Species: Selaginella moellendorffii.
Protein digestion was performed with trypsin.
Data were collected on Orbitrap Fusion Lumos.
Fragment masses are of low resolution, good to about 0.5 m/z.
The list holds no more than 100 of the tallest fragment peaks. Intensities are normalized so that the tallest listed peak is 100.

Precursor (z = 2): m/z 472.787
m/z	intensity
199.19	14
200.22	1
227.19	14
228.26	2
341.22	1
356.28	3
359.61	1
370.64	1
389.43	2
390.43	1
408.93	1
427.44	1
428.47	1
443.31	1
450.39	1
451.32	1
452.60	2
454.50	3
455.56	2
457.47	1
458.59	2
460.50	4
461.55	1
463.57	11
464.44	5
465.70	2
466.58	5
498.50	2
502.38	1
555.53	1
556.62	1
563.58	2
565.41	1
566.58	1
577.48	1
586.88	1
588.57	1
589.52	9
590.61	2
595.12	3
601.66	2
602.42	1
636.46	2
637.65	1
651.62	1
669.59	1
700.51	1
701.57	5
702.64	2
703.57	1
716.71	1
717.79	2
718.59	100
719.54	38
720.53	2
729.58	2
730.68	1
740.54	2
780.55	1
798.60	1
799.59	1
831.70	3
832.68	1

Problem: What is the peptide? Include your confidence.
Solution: LIESLLEK
How sure: 99%

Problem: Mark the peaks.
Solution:
  718.59 y6+
  719.54 y6+ M+1
  199.19 a2+
  227.19 b2+
  463.57 parent-H2O++
  589.52 y5+
  701.57 y6-NH3+
  831.70 y7+
  356.28 b3+
  590.61 y5+ M+1
  702.64 y6-NH3+ M+1
  832.68 y7+ M+1

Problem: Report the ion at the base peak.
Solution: m/z 718.59 = y6+; the last 6 residues (ESLLEK), charge 1+.